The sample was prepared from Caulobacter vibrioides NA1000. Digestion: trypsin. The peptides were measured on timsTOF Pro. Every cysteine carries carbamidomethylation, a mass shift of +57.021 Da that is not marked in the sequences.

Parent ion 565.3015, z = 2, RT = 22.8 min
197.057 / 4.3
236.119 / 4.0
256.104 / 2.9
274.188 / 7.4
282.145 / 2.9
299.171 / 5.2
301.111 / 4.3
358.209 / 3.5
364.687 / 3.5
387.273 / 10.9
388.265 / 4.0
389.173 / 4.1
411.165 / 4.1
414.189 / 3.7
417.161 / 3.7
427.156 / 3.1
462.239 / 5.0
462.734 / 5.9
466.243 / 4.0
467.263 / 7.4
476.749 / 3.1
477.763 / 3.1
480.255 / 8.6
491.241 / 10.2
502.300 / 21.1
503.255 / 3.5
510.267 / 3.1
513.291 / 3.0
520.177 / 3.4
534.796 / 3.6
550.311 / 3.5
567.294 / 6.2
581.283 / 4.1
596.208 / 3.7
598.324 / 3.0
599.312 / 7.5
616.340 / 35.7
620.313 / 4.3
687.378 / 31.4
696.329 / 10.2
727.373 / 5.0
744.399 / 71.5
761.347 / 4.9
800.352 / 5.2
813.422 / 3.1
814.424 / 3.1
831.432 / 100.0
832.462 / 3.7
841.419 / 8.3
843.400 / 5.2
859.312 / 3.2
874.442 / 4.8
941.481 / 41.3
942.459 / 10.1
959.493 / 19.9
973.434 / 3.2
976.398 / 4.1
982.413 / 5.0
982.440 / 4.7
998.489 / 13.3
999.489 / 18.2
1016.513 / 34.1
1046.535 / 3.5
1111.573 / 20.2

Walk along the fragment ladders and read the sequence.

Precursor m/z 565.3015 at 2+ works out to 1128.588 Da neutral mass.

Reading the y ions from the C-terminus, with water plus a proton (19.018) as the start:
y2 274.188: +255.170 = a gap that may be R + V (this step gives no order)
y3 387.273: +113.085 = L/I
y4 502.300: +115.027 = D
y5 616.340: +114.040 = N
y6 687.378: +71.038 = A
y7 744.399: +57.021 = G
y8 831.432: +87.033 = S
y9 959.493: +128.061 = Q
y10 1016.513: +57.020 = G
Remainder from the last y ion to MH+: 113.08 = L/I

That gives LGQSGANDL(255.170 Da); these steps do not settle the rest. Any L could be I.

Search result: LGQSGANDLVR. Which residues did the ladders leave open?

Gap 255.170 -> VR (255.170)
Calculated mass 1128.589 Da; observed 1128.588 Da.

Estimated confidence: very high, 99%
Peak labels:
274.188: y2
282.145: b3-17
299.171: b3
387.273: y3
480.255: y9^2+
502.300: y4
598.324: y5-18
599.312: y5-17
616.340: y5
687.378: y6
727.373: y7-17
744.399: y7
813.422: y8-18
814.424: y8-18 M+1
831.432: y8
941.481: y9-18
942.459: y9-17
959.493: y9
999.489: y10-17
1016.513: y10